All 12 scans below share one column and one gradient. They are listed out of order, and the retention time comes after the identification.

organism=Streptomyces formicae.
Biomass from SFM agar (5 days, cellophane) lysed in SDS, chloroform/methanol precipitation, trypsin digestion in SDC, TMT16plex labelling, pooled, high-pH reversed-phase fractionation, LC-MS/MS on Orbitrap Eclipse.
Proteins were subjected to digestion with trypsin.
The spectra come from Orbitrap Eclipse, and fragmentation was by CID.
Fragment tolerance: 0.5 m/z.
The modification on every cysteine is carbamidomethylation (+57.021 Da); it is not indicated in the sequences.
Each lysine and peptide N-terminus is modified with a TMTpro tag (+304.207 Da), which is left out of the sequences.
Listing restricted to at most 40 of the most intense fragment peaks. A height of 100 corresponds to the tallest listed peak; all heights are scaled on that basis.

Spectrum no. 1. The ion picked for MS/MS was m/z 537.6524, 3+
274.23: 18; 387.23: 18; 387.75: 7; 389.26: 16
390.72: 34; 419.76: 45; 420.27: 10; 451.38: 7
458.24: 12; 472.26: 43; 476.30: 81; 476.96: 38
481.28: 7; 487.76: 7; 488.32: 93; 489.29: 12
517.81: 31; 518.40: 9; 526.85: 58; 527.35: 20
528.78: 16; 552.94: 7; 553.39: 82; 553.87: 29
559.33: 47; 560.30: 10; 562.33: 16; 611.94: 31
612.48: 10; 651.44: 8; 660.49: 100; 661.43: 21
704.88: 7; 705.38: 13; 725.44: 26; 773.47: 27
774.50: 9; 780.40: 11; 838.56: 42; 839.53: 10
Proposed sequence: YVTGIITAVDVR (confident, 99%)
Peak identities:
274.23: 18 "y2"; 387.23: 18 "y7^2"; 387.75: 7 "?"; 389.26: 16 "y3"
390.72: 34 "?"; 419.76: 45 "?"; 420.27: 10 "?"; 451.38: 7 "?"
458.24: 12 "?"; 472.26: 43 "y9^2"; 476.30: 81 "b6^2"; 476.96: 38 "?"
481.28: 7 "?"; 487.76: 7 "?"; 488.32: 93 "y4"; 489.29: 12 "y4+i"
517.81: 31 "b7-H2O^2"; 518.40: 9 "?"; 526.85: 58 "b7^2"; 527.35: 20 "?"
528.78: 16 "?"; 552.94: 7 "?"; 553.39: 82 "b8-H2O^2"; 553.87: 29 "?"
559.33: 47 "y5"; 560.30: 10 "y5+i"; 562.33: 16 "b8^2"; 611.94: 31 "b9^2"
612.48: 10 "?"; 651.44: 8 "b3-NH3"; 660.49: 100 "y6"; 661.43: 21 "y6+i"
704.88: 7 "?"; 705.38: 13 "?"; 725.44: 26 "b4"; 773.47: 27 "y7"
774.50: 9 "y7+i"; 780.40: 11 "?"; 838.56: 42 "b5"; 839.53: 10 "b5+i"
RT (min): 86.4

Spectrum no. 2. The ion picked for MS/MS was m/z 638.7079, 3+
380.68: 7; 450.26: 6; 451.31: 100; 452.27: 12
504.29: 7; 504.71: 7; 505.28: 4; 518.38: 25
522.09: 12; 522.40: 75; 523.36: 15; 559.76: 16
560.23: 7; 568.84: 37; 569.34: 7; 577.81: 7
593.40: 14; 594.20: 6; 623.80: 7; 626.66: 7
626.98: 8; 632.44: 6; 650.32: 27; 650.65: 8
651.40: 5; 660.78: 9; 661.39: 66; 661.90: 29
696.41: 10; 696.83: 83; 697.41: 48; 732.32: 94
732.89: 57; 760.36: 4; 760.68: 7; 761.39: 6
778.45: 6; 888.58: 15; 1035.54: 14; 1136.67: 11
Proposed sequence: AWVVQFTQGAAK (confident, 99%)
Peak identities:
380.68: 7 "?"; 450.26: 6 "?"; 451.31: 100 "y1"; 452.27: 12 "y1+i"
504.29: 7 "y2-H2O"; 504.71: 7 "?"; 505.28: 4 "?"; 518.38: 25 "b6^2"
522.09: 12 "?"; 522.40: 75 "y2"; 523.36: 15 "y2+i"; 559.76: 16 "b7-H2O^2"
560.23: 7 "?"; 568.84: 37 "b7^2"; 569.34: 7 "?"; 577.81: 7 "y8^2"
593.40: 14 "y3"; 594.20: 6 "?"; 623.80: 7 "b8-H2O^2"; 626.66: 7 "?"
626.98: 8 "?"; 632.44: 6 "y4-H2O"; 650.32: 27 "y4"; 650.65: 8 "?"
651.40: 5 "?"; 660.78: 9 "?"; 661.39: 66 "b3 or b9^2"; 661.90: 29 "?"
696.41: 10 "?"; 696.83: 83 "b10^2"; 697.41: 48 "?"; 732.32: 94 "b11^2"
732.89: 57 "?"; 760.36: 4 "?"; 760.68: 7 "?"; 761.39: 6 "?"
778.45: 6 "y5"; 888.58: 15 "b5"; 1035.54: 14 "b6"; 1136.67: 11 "b7"
RT (min): 84.9

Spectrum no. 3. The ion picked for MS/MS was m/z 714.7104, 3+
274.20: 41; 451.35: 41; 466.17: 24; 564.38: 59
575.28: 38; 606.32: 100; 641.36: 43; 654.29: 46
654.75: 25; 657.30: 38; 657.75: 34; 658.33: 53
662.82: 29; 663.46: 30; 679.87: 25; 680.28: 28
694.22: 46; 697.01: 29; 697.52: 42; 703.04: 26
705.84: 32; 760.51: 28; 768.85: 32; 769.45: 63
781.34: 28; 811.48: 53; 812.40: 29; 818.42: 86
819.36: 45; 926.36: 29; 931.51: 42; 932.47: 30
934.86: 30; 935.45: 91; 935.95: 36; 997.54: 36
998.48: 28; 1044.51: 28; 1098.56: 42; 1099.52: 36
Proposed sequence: ADDPDLLTWVHTAEVR (confident, 99%)
Peak identities:
274.20: 41 "y2"; 451.35: 41 "?"; 466.17: 24 "b6^2"; 564.38: 59 "b8-H2O^2"
575.28: 38 "y5"; 606.32: 100 "b3 or y10^2"; 641.36: 43 "?"; 654.29: 46 "?"
654.75: 25 "?"; 657.30: 38 "?"; 657.75: 34 "?"; 658.33: 53 "?"
662.82: 29 "y11^2"; 663.46: 30 "?"; 679.87: 25 "?"; 680.28: 28 "?"
694.22: 46 "?"; 697.01: 29 "?"; 697.52: 42 "?"; 703.04: 26 "?"
705.84: 32 "?"; 760.51: 28 "?"; 768.85: 32 "y13^2"; 769.45: 63 "?"
781.34: 28 "?"; 811.48: 53 "y7"; 812.40: 29 "y7+i"; 818.42: 86 "b5"
819.36: 45 "b5+i"; 926.36: 29 "?"; 931.51: 42 "b6"; 932.47: 30 "b6+i"
934.86: 30 "?"; 935.45: 91 "b14^2"; 935.95: 36 "?"; 997.54: 36 "y8"
998.48: 28 "y8+i"; 1044.51: 28 "b7"; 1098.56: 42 "y9"; 1099.52: 36 "y9+i"
RT (min): 85.3

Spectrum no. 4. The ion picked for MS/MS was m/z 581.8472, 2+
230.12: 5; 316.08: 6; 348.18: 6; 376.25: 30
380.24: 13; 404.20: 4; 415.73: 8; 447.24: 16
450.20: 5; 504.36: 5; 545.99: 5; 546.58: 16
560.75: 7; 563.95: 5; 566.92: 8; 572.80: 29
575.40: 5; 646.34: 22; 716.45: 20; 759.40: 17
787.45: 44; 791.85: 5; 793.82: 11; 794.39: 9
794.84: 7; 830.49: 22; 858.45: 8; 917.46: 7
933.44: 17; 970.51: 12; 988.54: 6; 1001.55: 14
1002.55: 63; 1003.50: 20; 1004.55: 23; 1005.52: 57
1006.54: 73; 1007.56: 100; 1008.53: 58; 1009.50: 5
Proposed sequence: AAGAALASAR (confident, 99%)
Peak identities:
230.12: 5 "?"; 316.08: 6 "y3-NH3"; 348.18: 6 "a1"; 376.25: 30 "b1"
380.24: 13 "?"; 404.20: 4 "y4"; 415.73: 8 "?"; 447.24: 16 "b2"
450.20: 5 "?"; 504.36: 5 "b3"; 545.99: 5 "?"; 546.58: 16 "?"
560.75: 7 "?"; 563.95: 5 "?"; 566.92: 8 "?"; 572.80: 29 "prec-H2O^2"
575.40: 5 "b4"; 646.34: 22 "b5"; 716.45: 20 "y8"; 759.40: 17 "b6"
787.45: 44 "y9"; 791.85: 5 "?"; 793.82: 11 "?"; 794.39: 9 "?"
794.84: 7 "?"; 830.49: 22 "b7"; 858.45: 8 "?"; 917.46: 7 "b8"
933.44: 17 "?"; 970.51: 12 "b9-H2O"; 988.54: 6 "b9"; 1001.55: 14 "?"
1002.55: 63 "?"; 1003.50: 20 "?"; 1004.55: 23 "?"; 1005.52: 57 "?"
1006.54: 73 "?"; 1007.56: 100 "?"; 1008.53: 58 "?"; 1009.50: 5 "?"
RT (min): 46.3

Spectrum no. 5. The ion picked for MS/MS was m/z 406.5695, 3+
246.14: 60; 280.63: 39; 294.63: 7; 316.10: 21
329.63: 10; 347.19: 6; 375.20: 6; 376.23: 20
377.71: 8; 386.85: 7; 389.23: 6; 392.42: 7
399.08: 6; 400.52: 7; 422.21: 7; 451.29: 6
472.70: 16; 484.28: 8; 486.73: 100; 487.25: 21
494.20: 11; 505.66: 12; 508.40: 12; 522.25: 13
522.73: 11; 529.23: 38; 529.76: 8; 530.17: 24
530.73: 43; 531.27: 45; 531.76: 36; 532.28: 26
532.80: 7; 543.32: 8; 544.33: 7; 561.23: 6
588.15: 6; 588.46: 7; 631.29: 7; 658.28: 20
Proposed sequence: VRPGEEAR (confident, 99%)
Peak identities:
246.14: 60 "y2"; 280.63: 39 "?"; 294.63: 7 "?"; 316.10: 21 "?"
329.63: 10 "y6^2 or b3^2"; 347.19: 6 "?"; 375.20: 6 "y3"; 376.23: 20 "a1"
377.71: 8 "?"; 386.85: 7 "?"; 389.23: 6 "?"; 392.42: 7 "?"
399.08: 6 "?"; 400.52: 7 "?"; 422.21: 7 "b5^2"; 451.29: 6 "?"
472.70: 16 "?"; 484.28: 8 "?"; 486.73: 100 "b6^2"; 487.25: 21 "?"
494.20: 11 "?"; 505.66: 12 "?"; 508.40: 12 "?"; 522.25: 13 "b7^2"
522.73: 11 "?"; 529.23: 38 "?"; 529.76: 8 "?"; 530.17: 24 "?"
530.73: 43 "?"; 531.27: 45 "?"; 531.76: 36 "?"; 532.28: 26 "?"
532.80: 7 "?"; 543.32: 8 "b2-NH3 or y5-H2O"; 544.33: 7 "?"; 561.23: 6 "y5"
588.15: 6 "?"; 588.46: 7 "?"; 631.29: 7 "?"; 658.28: 20 "y6"
RT (min): 29.5

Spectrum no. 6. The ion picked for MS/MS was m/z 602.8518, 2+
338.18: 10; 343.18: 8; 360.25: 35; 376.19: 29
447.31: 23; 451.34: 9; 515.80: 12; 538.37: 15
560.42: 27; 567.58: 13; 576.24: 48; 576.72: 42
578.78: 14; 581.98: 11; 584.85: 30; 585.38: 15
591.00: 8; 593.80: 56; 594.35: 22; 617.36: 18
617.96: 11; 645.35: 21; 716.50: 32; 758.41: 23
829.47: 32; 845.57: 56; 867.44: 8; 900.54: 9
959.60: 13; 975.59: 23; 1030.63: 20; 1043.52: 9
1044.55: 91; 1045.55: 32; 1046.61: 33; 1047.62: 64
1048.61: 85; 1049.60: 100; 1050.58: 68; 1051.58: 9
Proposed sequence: AALGVENAR (confident, 99%)
Peak identities:
338.18: 10 "?"; 343.18: 8 "y3-NH3"; 360.25: 35 "y3"; 376.19: 29 "b1"
447.31: 23 "b2"; 451.34: 9 "?"; 515.80: 12 "?"; 538.37: 15 "?"
560.42: 27 "b3"; 567.58: 13 "?"; 576.24: 48 "?"; 576.72: 42 "?"
578.78: 14 "?"; 581.98: 11 "?"; 584.85: 30 "?"; 585.38: 15 "?"
591.00: 8 "?"; 593.80: 56 "prec-H2O^2"; 594.35: 22 "?"; 617.36: 18 "b4"
617.96: 11 "?"; 645.35: 21 "y6"; 716.50: 32 "b5"; 758.41: 23 "y7"
829.47: 32 "y8"; 845.57: 56 "b6"; 867.44: 8 "?"; 900.54: 9 "?"
959.60: 13 "b7"; 975.59: 23 "?"; 1030.63: 20 "b8"; 1043.52: 9 "?"
1044.55: 91 "?"; 1045.55: 32 "?"; 1046.61: 33 "?"; 1047.62: 64 "?"
1048.61: 85 "?"; 1049.60: 100 "?"; 1050.58: 68 "?"; 1051.58: 9 "?"
RT (min): 49.4

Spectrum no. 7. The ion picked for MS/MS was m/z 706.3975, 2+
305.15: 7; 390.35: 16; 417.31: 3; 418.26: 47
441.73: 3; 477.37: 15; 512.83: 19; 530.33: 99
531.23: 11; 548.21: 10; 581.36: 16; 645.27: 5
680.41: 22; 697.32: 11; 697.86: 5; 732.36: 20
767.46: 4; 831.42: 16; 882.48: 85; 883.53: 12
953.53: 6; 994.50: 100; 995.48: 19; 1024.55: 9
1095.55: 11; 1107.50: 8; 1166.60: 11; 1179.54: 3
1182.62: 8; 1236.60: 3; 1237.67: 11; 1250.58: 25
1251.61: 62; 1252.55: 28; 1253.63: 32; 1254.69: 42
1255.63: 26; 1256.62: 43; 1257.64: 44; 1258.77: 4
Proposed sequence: IYVSDAAAAAR (confident, 99%)
Peak identities:
305.15: 7 "?"; 390.35: 16 "a1"; 417.31: 3 "?"; 418.26: 47 "b1"
441.73: 3 "?"; 477.37: 15 "?"; 512.83: 19 "?"; 530.33: 99 "y6"
531.23: 11 "y6+i"; 548.21: 10 "?"; 581.36: 16 "b2"; 645.27: 5 "y7"
680.41: 22 "b3"; 697.32: 11 "prec-H2O^2"; 697.86: 5 "?"; 732.36: 20 "y8"
767.46: 4 "b4"; 831.42: 16 "y9"; 882.48: 85 "b5"; 883.53: 12 "b5+i"
953.53: 6 "b6"; 994.50: 100 "y10"; 995.48: 19 "y10+i"; 1024.55: 9 "b7"
1095.55: 11 "b8"; 1107.50: 8 "?"; 1166.60: 11 "b9"; 1179.54: 3 "?"
1182.62: 8 "?"; 1236.60: 3 "?"; 1237.67: 11 "b10"; 1250.58: 25 "?"
1251.61: 62 "?"; 1252.55: 28 "?"; 1253.63: 32 "?"; 1254.69: 42 "?"
1255.63: 26 "?"; 1256.62: 43 "?"; 1257.64: 44 "?"; 1258.77: 4 "?"
RT (min): 58.7

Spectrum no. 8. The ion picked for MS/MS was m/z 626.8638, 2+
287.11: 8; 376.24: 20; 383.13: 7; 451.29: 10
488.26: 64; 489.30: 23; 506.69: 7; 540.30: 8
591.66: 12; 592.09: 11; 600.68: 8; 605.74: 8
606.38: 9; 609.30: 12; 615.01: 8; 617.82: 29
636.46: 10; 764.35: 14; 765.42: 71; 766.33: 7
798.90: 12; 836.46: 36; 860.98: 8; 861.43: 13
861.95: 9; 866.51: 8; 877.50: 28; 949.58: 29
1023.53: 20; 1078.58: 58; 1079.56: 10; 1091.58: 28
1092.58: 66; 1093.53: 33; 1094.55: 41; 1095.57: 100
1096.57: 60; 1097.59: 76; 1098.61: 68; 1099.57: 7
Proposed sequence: ALFEAIER (confident, 99%)
Peak identities:
287.11: 8 "y2-NH3"; 376.24: 20 "b1"; 383.13: 7 "?"; 451.29: 10 "?"
488.26: 64 "y4"; 489.30: 23 "b2"; 506.69: 7 "?"; 540.30: 8 "?"
591.66: 12 "?"; 592.09: 11 "?"; 600.68: 8 "?"; 605.74: 8 "?"
606.38: 9 "?"; 609.30: 12 "?"; 615.01: 8 "?"; 617.82: 29 "prec-H2O^2"
636.46: 10 "b3"; 764.35: 14 "y6"; 765.42: 71 "b4"; 766.33: 7 "b4+i"
798.90: 12 "?"; 836.46: 36 "b5"; 860.98: 8 "?"; 861.43: 13 "?"
861.95: 9 "?"; 866.51: 8 "?"; 877.50: 28 "y7"; 949.58: 29 "b6"
1023.53: 20 "?"; 1078.58: 58 "b7"; 1079.56: 10 "b7+i"; 1091.58: 28 "?"
1092.58: 66 "?"; 1093.53: 33 "?"; 1094.55: 41 "?"; 1095.57: 100 "?"
1096.57: 60 "?"; 1097.59: 76 "?"; 1098.61: 68 "?"; 1099.57: 7 "?"
RT (min): 79.2

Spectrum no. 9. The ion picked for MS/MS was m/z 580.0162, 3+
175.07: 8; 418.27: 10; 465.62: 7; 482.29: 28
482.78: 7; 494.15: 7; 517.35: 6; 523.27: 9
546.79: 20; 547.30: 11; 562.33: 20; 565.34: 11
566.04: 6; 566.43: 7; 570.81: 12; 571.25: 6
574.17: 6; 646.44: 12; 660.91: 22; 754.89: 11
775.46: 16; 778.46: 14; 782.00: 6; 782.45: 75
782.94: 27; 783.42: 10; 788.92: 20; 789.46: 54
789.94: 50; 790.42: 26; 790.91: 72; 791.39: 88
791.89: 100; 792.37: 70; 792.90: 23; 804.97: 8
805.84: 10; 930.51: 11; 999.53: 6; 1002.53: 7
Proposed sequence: LVEELKQDR (confident, 99%)
Peak identities:
175.07: 8 "y1"; 418.27: 10 "y3 or b1"; 465.62: 7 "?"; 482.29: 28 "y5^2"
482.78: 7 "?"; 494.15: 7 "?"; 517.35: 6 "b2"; 523.27: 9 "?"
546.79: 20 "y6^2"; 547.30: 11 "?"; 562.33: 20 "?"; 565.34: 11 "?"
566.04: 6 "?"; 566.43: 7 "?"; 570.81: 12 "?"; 571.25: 6 "?"
574.17: 6 "prec-H2O^3"; 646.44: 12 "b3"; 660.91: 22 "y8^2 or b6^2"; 754.89: 11 "?"
775.46: 16 "b4"; 778.46: 14 "?"; 782.00: 6 "?"; 782.45: 75 "b8^2"
782.94: 27 "?"; 783.42: 10 "?"; 788.92: 20 "?"; 789.46: 54 "?"
789.94: 50 "?"; 790.42: 26 "?"; 790.91: 72 "?"; 791.39: 88 "?"
791.89: 100 "?"; 792.37: 70 "?"; 792.90: 23 "?"; 804.97: 8 "?"
805.84: 10 "?"; 930.51: 11 "?"; 999.53: 6 "?"; 1002.53: 7 "?"
RT (min): 67.3

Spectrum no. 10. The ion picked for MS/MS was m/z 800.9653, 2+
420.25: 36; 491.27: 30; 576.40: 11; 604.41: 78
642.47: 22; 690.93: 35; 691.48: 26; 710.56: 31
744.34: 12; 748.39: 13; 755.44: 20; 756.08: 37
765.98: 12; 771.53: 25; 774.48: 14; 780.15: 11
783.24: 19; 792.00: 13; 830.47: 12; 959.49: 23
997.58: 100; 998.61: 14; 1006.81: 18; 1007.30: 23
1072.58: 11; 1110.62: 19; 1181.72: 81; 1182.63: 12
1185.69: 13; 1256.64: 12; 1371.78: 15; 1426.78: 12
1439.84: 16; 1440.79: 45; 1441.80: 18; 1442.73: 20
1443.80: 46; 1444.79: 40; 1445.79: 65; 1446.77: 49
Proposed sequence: DALPEELLAGIR (confident, 99%)
Peak identities:
420.25: 36 "b1"; 491.27: 30 "b2"; 576.40: 11 "a3"; 604.41: 78 "b3"
642.47: 22 "y6"; 690.93: 35 "?"; 691.48: 26 "?"; 710.56: 31 "?"
744.34: 12 "?"; 748.39: 13 "?"; 755.44: 20 "?"; 756.08: 37 "?"
765.98: 12 "?"; 771.53: 25 "y7"; 774.48: 14 "?"; 780.15: 11 "?"
783.24: 19 "?"; 792.00: 13 "prec-H2O^2"; 830.47: 12 "b5"; 959.49: 23 "b6"
997.58: 100 "y9"; 998.61: 14 "y9+i"; 1006.81: 18 "?"; 1007.30: 23 "?"
1072.58: 11 "b7"; 1110.62: 19 "y10"; 1181.72: 81 "y11"; 1182.63: 12 "y11+i"
1185.69: 13 "b8"; 1256.64: 12 "b9"; 1371.78: 15 "?"; 1426.78: 12 "b11"
1439.84: 16 "?"; 1440.79: 45 "?"; 1441.80: 18 "?"; 1442.73: 20 "?"
1443.80: 46 "?"; 1444.79: 40 "?"; 1445.79: 65 "?"; 1446.77: 49 "?"
RT (min): 94.0

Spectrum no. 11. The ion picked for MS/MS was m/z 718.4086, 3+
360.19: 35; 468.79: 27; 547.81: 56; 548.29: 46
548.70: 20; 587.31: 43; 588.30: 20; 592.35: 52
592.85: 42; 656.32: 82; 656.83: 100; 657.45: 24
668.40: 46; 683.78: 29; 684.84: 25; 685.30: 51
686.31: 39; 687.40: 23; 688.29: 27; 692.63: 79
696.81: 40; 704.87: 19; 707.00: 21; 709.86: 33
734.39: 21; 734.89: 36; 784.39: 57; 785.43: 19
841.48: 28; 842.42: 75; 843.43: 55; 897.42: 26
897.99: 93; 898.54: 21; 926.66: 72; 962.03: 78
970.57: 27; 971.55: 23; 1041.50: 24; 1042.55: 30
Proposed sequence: AVHAASLSAAQGVVNIGAGR (confident, 99%)
Peak identities:
360.19: 35 "y4"; 468.79: 27 "?"; 547.81: 56 "?"; 548.29: 46 "?"
548.70: 20 "?"; 587.31: 43 "y6"; 588.30: 20 "y6+i"; 592.35: 52 "b10^2"
592.85: 42 "?"; 656.32: 82 "b11^2"; 656.83: 100 "?"; 657.45: 24 "?"
668.40: 46 "y7-H2O"; 683.78: 29 "?"; 684.84: 25 "?"; 685.30: 51 "b12^2"
686.31: 39 "?"; 687.40: 23 "?"; 688.29: 27 "?"; 692.63: 79 "?"
696.81: 40 "?"; 704.87: 19 "?"; 707.00: 21 "?"; 709.86: 33 "?"
734.39: 21 "?"; 734.89: 36 "b13^2"; 784.39: 57 "b14^2"; 785.43: 19 "y8"
841.48: 28 "b6"; 842.42: 75 "y9"; 843.43: 55 "?"; 897.42: 26 "?"
897.99: 93 "b16^2"; 898.54: 21 "?"; 926.66: 72 "?"; 962.03: 78 "b18^2"
970.57: 27 "y10"; 971.55: 23 "?"; 1041.50: 24 "y11 or b8"; 1042.55: 30 "?"
RT (min): 64.6

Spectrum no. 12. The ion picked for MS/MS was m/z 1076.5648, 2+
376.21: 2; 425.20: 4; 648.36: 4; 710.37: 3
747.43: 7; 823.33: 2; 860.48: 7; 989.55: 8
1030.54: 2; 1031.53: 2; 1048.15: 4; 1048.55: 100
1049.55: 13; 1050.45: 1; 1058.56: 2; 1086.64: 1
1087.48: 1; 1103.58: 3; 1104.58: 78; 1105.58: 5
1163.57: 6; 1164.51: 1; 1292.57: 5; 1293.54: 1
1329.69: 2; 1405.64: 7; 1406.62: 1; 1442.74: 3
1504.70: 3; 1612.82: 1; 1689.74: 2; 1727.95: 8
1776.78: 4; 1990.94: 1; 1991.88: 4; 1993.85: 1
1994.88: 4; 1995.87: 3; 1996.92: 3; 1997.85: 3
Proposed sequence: ASGQVIEDPQLGLDYSR (confident, 99%)
Peak identities:
376.21: 2 "b1"; 425.20: 4 "y3"; 648.36: 4 "b4"; 710.37: 3 "y6"
747.43: 7 "b5"; 823.33: 2 "y7"; 860.48: 7 "b6"; 989.55: 8 "b7"
1030.54: 2 "y9-H2O"; 1031.53: 2 "y9-NH3"; 1048.15: 4 "?"; 1048.55: 100 "y9"
1049.55: 13 "y9+i"; 1050.45: 1 "?"; 1058.56: 2 "?"; 1086.64: 1 "b8-H2O"
1087.48: 1 "?"; 1103.58: 3 "?"; 1104.58: 78 "b8"; 1105.58: 5 "b8+i"
1163.57: 6 "y10"; 1164.51: 1 "y10+i"; 1292.57: 5 "y11"; 1293.54: 1 "y11+i"
1329.69: 2 "b10"; 1405.64: 7 "y12"; 1406.62: 1 "y12+i"; 1442.74: 3 "b11"
1504.70: 3 "y13"; 1612.82: 1 "b13"; 1689.74: 2 "?"; 1727.95: 8 "b14"
1776.78: 4 "y16"; 1990.94: 1 "?"; 1991.88: 4 "?"; 1993.85: 1 "?"
1994.88: 4 "?"; 1995.87: 3 "?"; 1996.92: 3 "?"; 1997.85: 3 "?"
RT (min): 70.3